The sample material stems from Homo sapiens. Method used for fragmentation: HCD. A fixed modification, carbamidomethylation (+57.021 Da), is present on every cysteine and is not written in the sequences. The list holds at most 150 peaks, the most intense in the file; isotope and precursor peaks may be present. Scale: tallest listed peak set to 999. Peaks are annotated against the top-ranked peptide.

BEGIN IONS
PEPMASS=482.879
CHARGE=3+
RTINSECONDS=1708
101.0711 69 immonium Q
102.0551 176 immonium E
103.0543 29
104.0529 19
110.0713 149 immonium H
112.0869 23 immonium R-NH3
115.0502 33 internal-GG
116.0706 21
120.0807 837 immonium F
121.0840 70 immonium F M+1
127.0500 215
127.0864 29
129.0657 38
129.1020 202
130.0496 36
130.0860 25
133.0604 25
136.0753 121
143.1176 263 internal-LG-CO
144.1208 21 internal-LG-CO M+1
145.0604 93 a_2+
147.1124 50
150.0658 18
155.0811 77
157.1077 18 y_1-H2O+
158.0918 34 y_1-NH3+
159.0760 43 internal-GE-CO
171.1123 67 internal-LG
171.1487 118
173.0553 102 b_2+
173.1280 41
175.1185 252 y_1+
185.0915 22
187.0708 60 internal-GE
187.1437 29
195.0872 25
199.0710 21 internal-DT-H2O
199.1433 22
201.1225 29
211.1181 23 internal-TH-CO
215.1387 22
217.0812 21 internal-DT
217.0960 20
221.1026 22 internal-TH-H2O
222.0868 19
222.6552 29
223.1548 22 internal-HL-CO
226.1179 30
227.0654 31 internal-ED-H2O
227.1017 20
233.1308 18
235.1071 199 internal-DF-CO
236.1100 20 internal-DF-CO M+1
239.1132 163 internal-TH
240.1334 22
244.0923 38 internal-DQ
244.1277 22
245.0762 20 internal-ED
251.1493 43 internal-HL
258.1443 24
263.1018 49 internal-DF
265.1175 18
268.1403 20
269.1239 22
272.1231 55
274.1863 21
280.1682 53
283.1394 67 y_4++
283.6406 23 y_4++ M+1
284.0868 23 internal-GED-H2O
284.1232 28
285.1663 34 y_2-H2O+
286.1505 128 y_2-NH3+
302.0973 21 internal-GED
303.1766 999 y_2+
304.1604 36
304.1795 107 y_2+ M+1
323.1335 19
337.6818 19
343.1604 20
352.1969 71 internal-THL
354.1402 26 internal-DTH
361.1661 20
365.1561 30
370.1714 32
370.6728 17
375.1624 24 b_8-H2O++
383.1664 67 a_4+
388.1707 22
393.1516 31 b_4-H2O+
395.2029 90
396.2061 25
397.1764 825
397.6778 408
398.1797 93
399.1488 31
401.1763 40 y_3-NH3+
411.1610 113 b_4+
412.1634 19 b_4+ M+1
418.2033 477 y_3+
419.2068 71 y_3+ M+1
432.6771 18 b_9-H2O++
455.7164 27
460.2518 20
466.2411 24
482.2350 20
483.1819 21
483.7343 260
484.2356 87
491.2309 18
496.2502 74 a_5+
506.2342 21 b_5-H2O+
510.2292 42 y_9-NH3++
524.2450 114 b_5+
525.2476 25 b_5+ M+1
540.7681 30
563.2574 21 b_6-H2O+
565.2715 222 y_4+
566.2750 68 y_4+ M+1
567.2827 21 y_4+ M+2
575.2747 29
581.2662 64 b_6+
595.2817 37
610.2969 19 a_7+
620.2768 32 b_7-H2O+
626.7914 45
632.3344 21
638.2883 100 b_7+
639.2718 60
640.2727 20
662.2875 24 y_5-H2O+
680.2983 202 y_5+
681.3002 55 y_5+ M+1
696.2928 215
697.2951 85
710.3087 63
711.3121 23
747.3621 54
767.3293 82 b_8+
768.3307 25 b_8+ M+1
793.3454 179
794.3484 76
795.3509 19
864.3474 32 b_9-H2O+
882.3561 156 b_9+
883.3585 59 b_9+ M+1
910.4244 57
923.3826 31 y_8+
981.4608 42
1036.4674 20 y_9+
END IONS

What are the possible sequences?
{"GDTHLGGEDFDQR": "secure, 99%"}

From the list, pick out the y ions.
y1, y2, y3, y4, y5, y8 and y9.

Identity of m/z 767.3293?
Peak at m/z 767.3293, assigned b_8+: the first 8 residues (GDTHLGGE), charge 1+.

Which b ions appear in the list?
b2, b4, b5, b6, b7, b8 and b9.

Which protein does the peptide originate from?
Endoplasmic reticulum chaperone BiP (HSPA5, P11021), residues 249 to 261.